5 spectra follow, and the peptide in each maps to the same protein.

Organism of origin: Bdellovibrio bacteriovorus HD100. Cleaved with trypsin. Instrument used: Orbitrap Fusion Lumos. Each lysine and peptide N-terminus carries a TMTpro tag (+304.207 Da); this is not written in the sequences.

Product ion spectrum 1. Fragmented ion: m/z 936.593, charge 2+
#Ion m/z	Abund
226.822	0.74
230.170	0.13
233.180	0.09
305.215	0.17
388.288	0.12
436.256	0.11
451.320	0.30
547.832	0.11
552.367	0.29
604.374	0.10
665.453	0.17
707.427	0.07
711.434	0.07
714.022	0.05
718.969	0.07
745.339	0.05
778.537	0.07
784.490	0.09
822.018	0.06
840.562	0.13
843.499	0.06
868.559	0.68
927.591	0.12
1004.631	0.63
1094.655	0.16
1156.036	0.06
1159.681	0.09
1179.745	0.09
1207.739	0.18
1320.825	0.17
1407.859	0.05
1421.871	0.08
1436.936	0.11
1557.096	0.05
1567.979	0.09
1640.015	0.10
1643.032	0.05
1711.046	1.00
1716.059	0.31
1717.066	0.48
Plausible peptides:
1. MKPEILTK	99%
Peak identities:
b2 868.559
y6 1004.631
y1 451.320
y2 552.367
b5 1207.739
tag ion 305.215
b6 1320.825
y3 665.453
b4 1094.655
a2 840.562
parent-H2O++ 927.591
b4++ 547.832
b1 436.256
y7 1436.936
b5++ 604.374
a5 1179.745
b7 1421.871
y7++ 718.969
y4 778.537
b7++ 711.434

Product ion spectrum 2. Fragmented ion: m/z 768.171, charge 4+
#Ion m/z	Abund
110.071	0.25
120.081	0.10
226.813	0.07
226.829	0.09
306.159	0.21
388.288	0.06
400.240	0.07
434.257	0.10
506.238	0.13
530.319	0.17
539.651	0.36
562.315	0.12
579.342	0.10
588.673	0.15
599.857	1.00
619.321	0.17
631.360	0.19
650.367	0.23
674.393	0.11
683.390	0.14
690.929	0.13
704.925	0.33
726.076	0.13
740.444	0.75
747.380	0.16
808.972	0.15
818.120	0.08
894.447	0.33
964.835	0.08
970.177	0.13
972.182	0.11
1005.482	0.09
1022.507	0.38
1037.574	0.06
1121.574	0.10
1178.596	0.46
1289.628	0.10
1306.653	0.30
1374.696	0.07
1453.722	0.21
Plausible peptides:
1. EQFGKPIAHFQGVQFQLAEMR	99%
Peak identities:
b5++ 599.857
b8++ 740.444
y10 1178.596
y8 1022.507
b9+++ 539.651
b7++ 704.925
y7 894.447
y11 1306.653
imm H 110.071
b12+++ 650.367
y12 1453.722
y2 306.159
b11+++ 631.360
y5 619.321
y6 747.380
b10+++ 588.673
b9++ 808.972
b13+++ 683.390
b14+++ 726.076
y4 506.238
b2 562.315
y11-NH3 1289.628
imm F 120.081
b1 434.257
y9 1121.574
y8-NH3 1005.482

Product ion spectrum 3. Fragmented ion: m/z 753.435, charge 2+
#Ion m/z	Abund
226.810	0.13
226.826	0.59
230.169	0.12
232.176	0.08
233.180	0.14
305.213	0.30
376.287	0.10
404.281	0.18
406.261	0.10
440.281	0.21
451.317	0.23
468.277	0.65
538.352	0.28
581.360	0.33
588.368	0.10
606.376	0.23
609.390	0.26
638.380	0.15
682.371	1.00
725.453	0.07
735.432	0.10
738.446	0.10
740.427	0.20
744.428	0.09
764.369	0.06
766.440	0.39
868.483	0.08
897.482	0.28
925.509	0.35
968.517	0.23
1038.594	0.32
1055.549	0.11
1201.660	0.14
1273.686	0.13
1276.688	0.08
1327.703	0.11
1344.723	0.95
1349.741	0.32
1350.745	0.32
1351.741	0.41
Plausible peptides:
1. YLGQMASK	99%
Peak identities:
b1 468.277
b4 766.440
y6 925.509
b2 581.360
y7 1038.594
tag ion 305.213
b5 897.482
y2 538.352
y3 609.390
y1 451.317
b6 968.517
a1 440.281
y4 740.427
b3 638.380
b7 1055.549
a4 738.446
parent-H2O++ 744.428
y5 868.483

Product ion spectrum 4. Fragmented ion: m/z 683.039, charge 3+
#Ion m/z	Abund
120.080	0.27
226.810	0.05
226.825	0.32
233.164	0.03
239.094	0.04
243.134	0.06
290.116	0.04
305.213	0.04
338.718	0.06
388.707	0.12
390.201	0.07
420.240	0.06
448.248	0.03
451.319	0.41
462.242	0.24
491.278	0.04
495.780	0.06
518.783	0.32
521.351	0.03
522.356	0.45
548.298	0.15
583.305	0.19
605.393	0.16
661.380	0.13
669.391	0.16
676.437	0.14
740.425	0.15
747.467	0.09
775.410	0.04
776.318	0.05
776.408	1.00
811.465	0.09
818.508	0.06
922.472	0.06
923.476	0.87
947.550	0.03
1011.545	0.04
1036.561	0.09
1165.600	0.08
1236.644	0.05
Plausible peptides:
1. DAGLDFIEAAAM(+15.99)AK	99%
Peak identities:
b5 776.408
b6 923.476
y2 522.356
y1 451.319
imm F 120.080
y3-CH4SO 605.393
y3 669.391
b3 548.298
y4 740.425
b4 661.380
b7 1036.561
y5 811.465
y5-CH4SO 747.467
b8 1165.600
internal FIE 390.201
internal IE 243.134
y6-CH4SO 818.508
b1 420.240
b9 1236.644
b2 491.278
y7 1011.545
internal AAM(+15.99) 290.116
tag ion 305.213
y7-CH4SO 947.550

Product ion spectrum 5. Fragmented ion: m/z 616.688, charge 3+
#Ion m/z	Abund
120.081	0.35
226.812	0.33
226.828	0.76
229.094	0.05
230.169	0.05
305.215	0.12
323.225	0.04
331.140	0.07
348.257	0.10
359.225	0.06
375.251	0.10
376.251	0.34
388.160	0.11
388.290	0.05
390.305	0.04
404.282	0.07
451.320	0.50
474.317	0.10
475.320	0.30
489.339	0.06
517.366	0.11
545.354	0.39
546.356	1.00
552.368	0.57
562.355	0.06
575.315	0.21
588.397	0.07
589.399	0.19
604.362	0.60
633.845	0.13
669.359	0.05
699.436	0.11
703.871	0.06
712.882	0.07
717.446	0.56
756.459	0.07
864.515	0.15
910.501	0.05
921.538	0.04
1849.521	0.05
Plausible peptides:
1. AIDLFGGNGFTK	99%
Peak identities:
b3 604.362
y2 552.368
b4 717.446
y1 451.320
imm F 120.081
b1 376.251
b5 864.515
tag ion 305.215
y3 699.436
a1 348.257
y4 756.459
b2 489.339
internal GGN 229.094
y6-NH3 910.501
b6 921.538

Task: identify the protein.
Short/branched chain specific acyl-CoA dehydrogenase, mitochondrial (Bd1973, Q6MLN4).

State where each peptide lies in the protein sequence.
MKPEILTK (46-53), YLGQMASK (119-126), EQFGKPIAHFQGVQFQLAEMR (277-297), DAGLDFIEAAAMAK (315-328), AIDLFGGNGFTK (342-353).

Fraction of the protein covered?
In residues: 63 of 388, or 16%.